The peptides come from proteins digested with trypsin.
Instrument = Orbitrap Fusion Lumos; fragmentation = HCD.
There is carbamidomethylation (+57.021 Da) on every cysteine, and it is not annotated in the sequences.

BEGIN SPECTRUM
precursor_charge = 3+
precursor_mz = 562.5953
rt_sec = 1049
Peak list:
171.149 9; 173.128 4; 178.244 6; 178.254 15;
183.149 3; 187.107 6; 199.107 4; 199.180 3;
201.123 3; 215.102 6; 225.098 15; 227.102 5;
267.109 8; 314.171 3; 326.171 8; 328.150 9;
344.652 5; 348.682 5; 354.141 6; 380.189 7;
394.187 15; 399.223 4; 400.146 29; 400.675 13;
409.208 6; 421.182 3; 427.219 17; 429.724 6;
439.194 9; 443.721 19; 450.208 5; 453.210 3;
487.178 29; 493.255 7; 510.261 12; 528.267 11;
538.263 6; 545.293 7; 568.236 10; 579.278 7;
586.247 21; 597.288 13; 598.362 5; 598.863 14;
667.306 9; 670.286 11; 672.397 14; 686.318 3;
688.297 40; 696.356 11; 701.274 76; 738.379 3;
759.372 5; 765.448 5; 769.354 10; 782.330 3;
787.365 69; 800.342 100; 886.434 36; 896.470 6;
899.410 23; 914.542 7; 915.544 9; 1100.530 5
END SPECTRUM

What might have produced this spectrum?
TPEVTCVVVDVSHED (0.99)

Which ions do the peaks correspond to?
173.128	int VT-CO
187.107	int VS
199.107	b2
201.123	int VT
215.102	int VD
225.098	int SH
227.102	int PE
267.109	int HE
314.171	int VVD
326.171	int PEV
328.150	b3
354.141	int SHE
399.223	a4
400.146	y3
400.675	y7++
409.208	b4-H2O
427.219	b4
439.194	int DVSH
450.208	y8++
453.210	int VSHE
487.178	y4
510.261	b5-H2O
528.267	b5
568.236	y5-H2O
586.247	y5
670.286	b6-H2O
686.318	int PEVTCV
688.297	b6
701.274	y6
759.372	a7
769.354	b7-H2O
782.330	y7-H2O
787.365	b7
800.342	y7
886.434	b8
899.410	y8
1100.530	b10